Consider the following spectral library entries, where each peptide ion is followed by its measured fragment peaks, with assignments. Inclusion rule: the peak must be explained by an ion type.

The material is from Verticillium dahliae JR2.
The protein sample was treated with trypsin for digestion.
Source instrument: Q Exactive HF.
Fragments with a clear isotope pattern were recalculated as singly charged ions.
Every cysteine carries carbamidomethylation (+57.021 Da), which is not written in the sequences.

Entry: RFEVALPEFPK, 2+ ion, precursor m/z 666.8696
120.081[38] "imm. F", 129.103[29] "y1-H2O", 130.086[11] "y1-NH3", 147.113[27] "y1", 226.155[16] "y2-H2O",
227.103[12] "internal PE", 244.166[84] "y2", 391.235[16] "y3", 617.333[11] "y5", 716.414[31] "b6",
914.506[10] "a8", 942.505[64] "b8", 1029.556[9] "y9", 1061.580[30] "a9", 1089.572[47] "b9",
1332.734[100] "p"
Probability: 99%